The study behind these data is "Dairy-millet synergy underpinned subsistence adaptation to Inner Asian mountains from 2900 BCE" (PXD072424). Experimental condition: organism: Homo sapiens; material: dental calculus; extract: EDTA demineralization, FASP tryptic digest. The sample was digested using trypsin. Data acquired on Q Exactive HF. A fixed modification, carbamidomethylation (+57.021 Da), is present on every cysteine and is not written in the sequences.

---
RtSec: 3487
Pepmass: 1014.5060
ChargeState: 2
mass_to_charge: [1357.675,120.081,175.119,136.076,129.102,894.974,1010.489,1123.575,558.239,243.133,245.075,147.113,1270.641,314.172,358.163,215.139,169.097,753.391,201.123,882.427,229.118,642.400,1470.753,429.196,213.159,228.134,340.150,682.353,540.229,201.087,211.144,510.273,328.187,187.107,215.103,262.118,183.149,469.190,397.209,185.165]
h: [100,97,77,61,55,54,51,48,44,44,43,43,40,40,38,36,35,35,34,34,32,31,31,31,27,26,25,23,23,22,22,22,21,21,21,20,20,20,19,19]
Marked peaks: {"y1": 175.119, "y4": 510.273, "y6": 682.353, "y7": 753.391, "y8": 882.427, "y9": 1010.489, "y10": 1123.575, "y11": 1270.641, "y12": 1357.675, "y13": 1470.753, "b2": 245.075, "b3": 358.163, "b5": 558.239, "b3-H2O": 340.150, "b4-H2O": 469.190, "b5-H2O": 540.229, "internal EA": 201.087, "internal IS": 201.123, "internal LE-CO": 215.139, "internal N(deam)L": 229.118, "internal LE": 243.133, "internal LEA": 314.172, "internal N(deam)LEA": 429.196, "imm. F": 120.081, "imm. Y": 136.076}
Leading candidate: EN(deam)LEAISFLQEATATAYR
Assignment confidence: 0.98
Elemental formula: C89H138N22O32
Matched intensity: 71%
Backbone bonds with an ion: 12 of 17
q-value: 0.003
Observed mass: 2026.997 Da
Residues the ladder does not order: E1-N2, E4-A5, T13-A14, T15-Y17